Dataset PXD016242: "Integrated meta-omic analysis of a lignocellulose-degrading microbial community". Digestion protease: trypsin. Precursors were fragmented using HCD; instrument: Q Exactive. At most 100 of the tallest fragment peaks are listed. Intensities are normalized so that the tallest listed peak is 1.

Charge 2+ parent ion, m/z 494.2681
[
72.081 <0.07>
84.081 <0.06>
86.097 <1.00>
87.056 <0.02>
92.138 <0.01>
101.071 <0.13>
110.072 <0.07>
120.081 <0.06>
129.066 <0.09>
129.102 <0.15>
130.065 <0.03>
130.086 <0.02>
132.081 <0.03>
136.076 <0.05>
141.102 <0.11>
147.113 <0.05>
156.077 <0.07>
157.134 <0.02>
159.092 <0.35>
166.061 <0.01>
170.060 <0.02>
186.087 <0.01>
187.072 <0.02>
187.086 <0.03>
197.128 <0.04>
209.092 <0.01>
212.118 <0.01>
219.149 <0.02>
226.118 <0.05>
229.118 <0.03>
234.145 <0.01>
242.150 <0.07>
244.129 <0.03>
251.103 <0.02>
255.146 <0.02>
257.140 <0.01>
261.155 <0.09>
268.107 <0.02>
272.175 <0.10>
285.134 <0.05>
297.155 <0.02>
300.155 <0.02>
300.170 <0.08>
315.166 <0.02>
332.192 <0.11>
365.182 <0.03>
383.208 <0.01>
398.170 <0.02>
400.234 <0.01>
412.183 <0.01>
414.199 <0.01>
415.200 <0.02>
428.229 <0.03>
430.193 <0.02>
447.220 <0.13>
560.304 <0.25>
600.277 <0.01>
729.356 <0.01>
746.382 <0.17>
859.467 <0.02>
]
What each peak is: y1 at 147.113; y2 at 261.155; y3 at 332.192; y4 at 447.220; y5 at 560.304; y6 at 746.382; y7 at 859.467; b2 at 129.066; b3 at 242.150; b4 at 428.229; y1-H2O at 129.102; y1-NH3 at 130.086; y2-NH3 at 244.129; y3-NH3 at 315.166; y4-NH3 at 430.193; y6-NH3 at 729.356; y6-NH3 2+ at 365.182; a2 at 101.071; a4 at 400.234; int(AN) at 186.087; int(DA) at 187.072; int(LD) at 229.118; int(LW-CO) at 272.175; int(LDA) at 300.155; int(LW) at 300.170; int(LDAN) at 414.199; int(WLD) at 415.200; imm. K-NH3 at 84.081; imm. L/I at 86.097; imm. N at 87.056; imm. W at 159.092
Leading candidate: GALWLDANK (very high)
Mods: none | Chemical formula: C45H70N12O13 | Precursor error: +3.2 ppm | Bond coverage: 7 of 8 | Protein match: Tyrosine--tRNA ligase (tyrS, A3DDC9) | Protein positions: 235-243 | Precursor neutral mass: 986.522 Da | Order not shown by the fragments: G1-A2